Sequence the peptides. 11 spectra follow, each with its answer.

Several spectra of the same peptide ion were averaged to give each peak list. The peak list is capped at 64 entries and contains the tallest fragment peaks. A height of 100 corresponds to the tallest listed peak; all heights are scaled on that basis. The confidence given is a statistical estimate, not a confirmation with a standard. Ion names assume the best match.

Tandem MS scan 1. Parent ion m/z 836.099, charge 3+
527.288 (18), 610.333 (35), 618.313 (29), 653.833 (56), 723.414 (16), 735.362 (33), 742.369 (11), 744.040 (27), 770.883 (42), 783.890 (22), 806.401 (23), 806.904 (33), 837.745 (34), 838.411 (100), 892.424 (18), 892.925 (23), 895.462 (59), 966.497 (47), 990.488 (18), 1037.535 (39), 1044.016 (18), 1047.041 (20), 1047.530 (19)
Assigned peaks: 895.462 -> y9, 653.833 -> b11++, 966.497 -> y10, 770.883 -> b13++, 1037.535 -> y11, 610.333 -> y6, 735.362 -> b12++, 806.904 -> b14++ isotope, 618.313 -> b10++, 744.040 -> y21+++, 806.401 -> b14++, 892.925 -> b16++ isotope, 527.288 -> b4, 990.488 -> y19++, 892.424 -> b16++, 723.414 -> y7
Candidate peptides:
- YLHIEVLHTEAYAAGDLGAAVHR (fairly confident)
Modified residues: none
Stretches of unproven order: Y1-L2, H3-I4, E5-E10, G15-D16, G18-R23

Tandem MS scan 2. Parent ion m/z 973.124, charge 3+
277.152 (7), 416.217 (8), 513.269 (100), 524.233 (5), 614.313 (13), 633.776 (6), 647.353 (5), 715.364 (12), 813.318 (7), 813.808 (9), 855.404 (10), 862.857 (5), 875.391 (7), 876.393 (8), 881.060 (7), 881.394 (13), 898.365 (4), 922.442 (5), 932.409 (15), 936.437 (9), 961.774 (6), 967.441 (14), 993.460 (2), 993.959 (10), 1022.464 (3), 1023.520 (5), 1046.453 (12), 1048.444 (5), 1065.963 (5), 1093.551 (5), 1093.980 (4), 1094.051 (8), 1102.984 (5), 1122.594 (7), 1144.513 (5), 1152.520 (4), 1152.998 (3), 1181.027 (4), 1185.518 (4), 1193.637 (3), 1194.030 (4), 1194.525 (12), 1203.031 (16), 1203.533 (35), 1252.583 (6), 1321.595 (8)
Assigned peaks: 513.269 -> y5, 1203.533 -> b21++ isotope, 1203.031 -> b21++, 932.409 -> y9, 967.441 -> prec-NH3+++, 614.313 -> y6, 881.394 -> y24+++ isotope, 1046.453 -> y10, 715.364 -> y7, 1194.525 -> b21-NH3++, 813.808 -> y15++ isotope, 936.437 -> b16++, 416.217 -> y4, 277.152 -> b2, 881.060 -> y24+++, 813.318 -> y15++, 875.391 -> y8, 1122.594 -> b9, 633.776 -> y12++, 1023.520 -> b8, 862.857 -> y16++, 1152.520 -> b20++, 1194.030 -> b21-H2O++, 898.365 -> y17++, 1193.637 -> b10, 993.460 -> b17++
Candidate peptides:
- YIPWIHNVVAVDEDGYNGC[Carbamidomethyl]TTPPGSR (confident)
Modified residues: carbamidomethylation on C19
Stretches of unproven order: Y1-I2, P3-V8, D12-D14, G15-Y16, P23-R26

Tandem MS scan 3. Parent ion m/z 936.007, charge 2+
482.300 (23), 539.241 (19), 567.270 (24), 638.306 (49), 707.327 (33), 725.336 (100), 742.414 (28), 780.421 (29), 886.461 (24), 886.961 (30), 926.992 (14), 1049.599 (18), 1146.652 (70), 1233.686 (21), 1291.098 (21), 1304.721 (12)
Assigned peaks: 725.336 -> b8, 1146.652 -> y10, 638.306 -> b7, 707.327 -> b8-H2O, 886.961 -> y17++ isotope, 780.421 -> y15++, 742.414 -> y6, 886.461 -> y17++, 567.270 -> b6, 482.300 -> y4, 1233.686 -> y11, 539.241 -> internal-PDPSAA, 1049.599 -> y9, 926.992 -> prec-H2O++, 1304.721 -> y12
Candidate peptides:
- VPDPSAASPPPLPYPPLR (fairly confident)
Modified residues: none
Stretches of unproven order: P2-D3, P4-A6, P10-L12, P13-Y14, P15-R18

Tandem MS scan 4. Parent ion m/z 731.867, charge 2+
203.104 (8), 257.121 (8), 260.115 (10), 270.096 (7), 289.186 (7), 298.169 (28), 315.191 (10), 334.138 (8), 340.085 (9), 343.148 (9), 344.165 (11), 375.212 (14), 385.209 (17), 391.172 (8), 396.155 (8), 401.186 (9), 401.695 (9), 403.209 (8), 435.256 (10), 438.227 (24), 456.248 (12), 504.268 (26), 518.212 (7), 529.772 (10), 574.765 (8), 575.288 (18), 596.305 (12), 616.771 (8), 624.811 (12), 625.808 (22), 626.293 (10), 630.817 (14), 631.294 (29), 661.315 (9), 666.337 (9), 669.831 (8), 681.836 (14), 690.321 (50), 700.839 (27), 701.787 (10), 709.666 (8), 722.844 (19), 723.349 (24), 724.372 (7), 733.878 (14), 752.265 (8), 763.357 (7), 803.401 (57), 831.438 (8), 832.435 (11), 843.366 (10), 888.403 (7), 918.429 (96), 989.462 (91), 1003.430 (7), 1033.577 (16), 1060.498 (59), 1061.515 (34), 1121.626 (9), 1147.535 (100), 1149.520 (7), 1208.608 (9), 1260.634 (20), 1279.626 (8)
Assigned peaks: 1147.535 -> y11, 918.429 -> y8, 989.462 -> y9, 1060.498 -> y10, 803.401 -> y7, 690.321 -> y6, 1061.515 -> y10 isotope, 298.169 -> b3-H2O, 504.268 -> y4, 723.349 -> prec-NH3++, 1260.634 -> y12, 722.844 -> prec-H2O++, 575.288 -> y5, 385.209 -> b4-H2O, 375.212 -> y3, 630.817 -> y12++, 456.248 -> b5-H2O, 203.104 -> b2, 403.209 -> b4, 888.403 -> b9
Candidate peptides:
- TTISAADLDAELDK (confident)
Modified residues: none
Stretches of unproven order: L12-K14

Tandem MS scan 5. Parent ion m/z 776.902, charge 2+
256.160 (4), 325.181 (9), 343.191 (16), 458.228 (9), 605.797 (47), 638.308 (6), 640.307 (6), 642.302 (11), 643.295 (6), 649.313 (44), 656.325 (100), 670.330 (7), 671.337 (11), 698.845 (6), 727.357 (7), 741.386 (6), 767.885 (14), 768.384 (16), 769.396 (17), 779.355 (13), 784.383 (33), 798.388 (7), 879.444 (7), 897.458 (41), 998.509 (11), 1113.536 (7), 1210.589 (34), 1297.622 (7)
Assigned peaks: 605.797 -> y11++, 649.313 -> y12++, 897.458 -> b9, 1210.589 -> y11, 784.383 -> y7, 769.396 -> b8, 343.191 -> b4, 768.384 -> prec-NH3++, 767.885 -> prec-H2O++, 998.509 -> y9, 458.228 -> y4, 325.181 -> b4-H2O, 1297.622 -> y12, 727.357 -> y14++, 879.444 -> b9-H2O, 1113.536 -> y10, 698.845 -> y13++, 638.308 -> b7-H2O, 640.307 -> y12-H2O++, 256.160 -> b3
Candidate peptides:
- VGVSPDTLQPTGPER (confident)
Modified residues: none
Stretches of unproven order: T7-L8, P10-T11, G12-R15

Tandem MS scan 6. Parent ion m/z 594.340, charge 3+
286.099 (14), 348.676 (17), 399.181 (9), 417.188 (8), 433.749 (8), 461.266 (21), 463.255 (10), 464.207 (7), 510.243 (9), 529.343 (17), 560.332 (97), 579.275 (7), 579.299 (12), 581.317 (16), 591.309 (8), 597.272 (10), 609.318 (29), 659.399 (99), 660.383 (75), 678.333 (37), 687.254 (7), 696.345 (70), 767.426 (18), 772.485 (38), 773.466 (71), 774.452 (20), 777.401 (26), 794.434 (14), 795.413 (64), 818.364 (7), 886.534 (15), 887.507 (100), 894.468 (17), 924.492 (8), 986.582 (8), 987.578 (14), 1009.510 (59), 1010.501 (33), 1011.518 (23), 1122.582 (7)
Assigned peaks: 887.507 -> y8, 659.399 -> y6, 560.332 -> y5, 696.345 -> b7, 795.413 -> b8, 1009.510 -> b10, 772.485 -> y7, 678.333 -> b7-H2O, 1010.501 -> b10 isotope, 609.318 -> b6, 777.401 -> b8-H2O, 1011.518 -> b10 2nd isotope, 461.266 -> y4, 767.426 -> a8, 894.468 -> b9, 581.317 -> a6, 597.272 -> internal-PTPN[Deamidated]VS, 399.181 -> internal-PN[Deamidated]VS, 510.243 -> b5, 986.582 -> y9, 591.309 -> b6-H2O, 1122.582 -> b11
Candidate peptides:
- VPTPN[Deamidated]VSVVDLVVQVSK (confident)
Modified residues: deamidation on N5
Protein: Glyceraldehyde-3-phosphate dehydrogenase A, chloroplastic (GAPA, P09315)
Protein's organism: Zea mays
Stretches of unproven order: V1-N5, Q14-K17

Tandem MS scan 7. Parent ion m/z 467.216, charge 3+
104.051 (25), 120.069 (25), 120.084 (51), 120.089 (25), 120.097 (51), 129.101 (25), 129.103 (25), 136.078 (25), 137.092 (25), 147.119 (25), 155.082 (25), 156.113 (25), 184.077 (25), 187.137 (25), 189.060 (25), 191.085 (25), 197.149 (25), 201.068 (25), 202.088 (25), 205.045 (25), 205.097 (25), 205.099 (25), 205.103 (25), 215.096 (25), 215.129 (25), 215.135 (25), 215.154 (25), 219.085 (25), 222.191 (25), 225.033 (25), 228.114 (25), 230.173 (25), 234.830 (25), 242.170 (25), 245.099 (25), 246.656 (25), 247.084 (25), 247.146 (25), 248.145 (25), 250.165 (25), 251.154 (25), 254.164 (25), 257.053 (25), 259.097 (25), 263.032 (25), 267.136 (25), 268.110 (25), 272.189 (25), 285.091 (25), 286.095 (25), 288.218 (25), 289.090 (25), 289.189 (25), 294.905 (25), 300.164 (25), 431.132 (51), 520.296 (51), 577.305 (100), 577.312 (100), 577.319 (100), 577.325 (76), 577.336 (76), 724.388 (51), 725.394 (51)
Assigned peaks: 577.312 -> y5, 520.296 -> y4, 724.388 -> y6, 104.051 -> imm. M, 215.096 -> b2
Candidate peptides:
- VDMSDQFGMTLR (fairly confident)
Modified residues: none
Protein: 3-hydroxyindolin-2-one monooxygenase (CYP71C1, Q43250)
Protein's organism: Zea mays
Stretches of unproven order: V1-D2, M3-Q6, M9-R12

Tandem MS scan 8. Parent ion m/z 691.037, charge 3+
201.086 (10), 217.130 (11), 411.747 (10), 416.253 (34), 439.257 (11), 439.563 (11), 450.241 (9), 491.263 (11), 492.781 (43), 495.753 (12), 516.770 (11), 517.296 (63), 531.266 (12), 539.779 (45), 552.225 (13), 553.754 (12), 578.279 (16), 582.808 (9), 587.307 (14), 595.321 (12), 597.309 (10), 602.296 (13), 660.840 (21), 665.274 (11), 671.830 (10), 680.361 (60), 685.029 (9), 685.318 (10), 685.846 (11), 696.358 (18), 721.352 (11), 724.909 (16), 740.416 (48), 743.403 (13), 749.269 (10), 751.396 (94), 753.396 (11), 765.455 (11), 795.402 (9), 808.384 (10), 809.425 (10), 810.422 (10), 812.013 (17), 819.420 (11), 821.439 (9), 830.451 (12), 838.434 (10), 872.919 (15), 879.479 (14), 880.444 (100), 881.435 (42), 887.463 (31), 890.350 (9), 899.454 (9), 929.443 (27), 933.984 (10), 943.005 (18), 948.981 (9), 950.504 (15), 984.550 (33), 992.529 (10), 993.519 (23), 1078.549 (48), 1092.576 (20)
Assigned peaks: 880.444 -> y8, 751.396 -> y7, 517.296 -> y5, 680.361 -> y6, 1078.549 -> b11, 539.779 -> b11++, 881.435 -> y8 isotope, 416.253 -> y4, 993.519 -> y9, 660.840 -> b13++, 696.358 -> b14++, 943.005 -> y19++, 587.307 -> b12-H2O++, 495.753 -> b10-NH3++, 531.266 -> b11-NH3++, 933.984 -> y19-H2O++, 201.086 -> internal-EA, 821.439 -> y17-NH3++, 685.029 -> prec-H2O+++, 899.454 -> b18++, 948.981 -> b19++
Candidate peptides:
- WPEKPAGLGAALEAYTAAVR (confident)
Modified residues: none
Stretches of unproven order: P2-A11

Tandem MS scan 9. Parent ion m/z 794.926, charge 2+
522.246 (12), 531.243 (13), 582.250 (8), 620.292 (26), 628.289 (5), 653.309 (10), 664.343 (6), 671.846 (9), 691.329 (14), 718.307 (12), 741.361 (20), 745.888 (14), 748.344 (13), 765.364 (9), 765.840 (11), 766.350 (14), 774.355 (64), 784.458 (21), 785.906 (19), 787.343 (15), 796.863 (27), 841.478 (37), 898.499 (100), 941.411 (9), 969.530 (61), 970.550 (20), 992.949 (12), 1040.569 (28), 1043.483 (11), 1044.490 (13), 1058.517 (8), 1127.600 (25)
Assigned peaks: 898.499 -> y9, 969.530 -> y10, 841.478 -> y8, 1040.569 -> y11, 620.292 -> b7, 1127.600 -> y12, 784.458 -> y7, 785.906 -> prec-H2O++, 691.329 -> b8, 748.344 -> b9, 531.243 -> b6-H2O, 671.846 -> y15++
Candidate peptides:
- VFASGSAAGGPQVLTAR (fairly confident)
Modified residues: none
Stretches of unproven order: V1-F2, A3-G5, P11-R17

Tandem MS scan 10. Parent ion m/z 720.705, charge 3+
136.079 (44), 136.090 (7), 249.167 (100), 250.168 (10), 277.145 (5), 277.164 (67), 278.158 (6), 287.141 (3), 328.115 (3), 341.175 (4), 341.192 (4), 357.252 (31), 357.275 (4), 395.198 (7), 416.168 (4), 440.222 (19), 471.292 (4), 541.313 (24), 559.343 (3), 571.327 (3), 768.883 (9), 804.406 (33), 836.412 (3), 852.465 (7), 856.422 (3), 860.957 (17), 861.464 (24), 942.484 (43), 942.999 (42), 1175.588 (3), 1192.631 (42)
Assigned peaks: 249.167 -> a2, 277.164 -> b2, 136.079 -> a1, 942.484 -> y16++, 942.999 -> y16++ isotope, 1192.631 -> y10, 804.406 -> y14++, 357.252 -> y3, 861.464 -> y15++ isotope, 440.222 -> b3, 860.957 -> y15++, 250.168 -> a2 isotope, 768.883 -> y13++, 852.465 -> y7, 471.292 -> y4, 287.141 -> internal-ATN, 836.412 -> b14-H2O++, 1175.588 -> y10-NH3
Candidate peptides:
- YLYIATNEPDKSFFNPLK (fairly confident)
Modified residues: none
Stretches of unproven order: Y1-L2, T6-E8, P9-K11, S12-F14, P16-K18

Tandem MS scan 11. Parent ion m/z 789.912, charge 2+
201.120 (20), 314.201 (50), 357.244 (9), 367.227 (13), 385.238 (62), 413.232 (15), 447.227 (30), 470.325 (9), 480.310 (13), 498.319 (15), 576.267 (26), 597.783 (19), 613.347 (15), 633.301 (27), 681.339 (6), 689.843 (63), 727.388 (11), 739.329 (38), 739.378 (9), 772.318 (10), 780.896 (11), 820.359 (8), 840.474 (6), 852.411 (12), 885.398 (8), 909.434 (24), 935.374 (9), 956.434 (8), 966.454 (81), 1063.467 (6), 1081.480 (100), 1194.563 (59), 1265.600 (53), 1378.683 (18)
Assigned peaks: 1081.480 -> y9, 966.454 -> y8, 689.843 -> y12++, 385.238 -> b4, 1194.563 -> y10, 1265.600 -> y11, 314.201 -> b3, 739.329 -> y5, 447.227 -> y3, 633.301 -> y11++, 576.267 -> y4, 909.434 -> y7, 201.120 -> b2, 597.783 -> y10++, 1378.683 -> y12, 613.347 -> b6, 413.232 -> internal-IALD, 498.319 -> b5, 480.310 -> b5-H2O, 367.227 -> b4-H2O, 852.411 -> y6, 780.896 -> prec-H2O++, 727.388 -> b8, 739.378 -> y13++, 357.244 -> a4, 470.325 -> a5, 1063.467 -> y9-H2O, 840.474 -> b9
Candidate peptides:
- TVIALDGGLYEHYK (confident)
Modified residues: none
Stretches of unproven order: H12-K14

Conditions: Sampled organism(s): Zea mays. Fragmented by CID.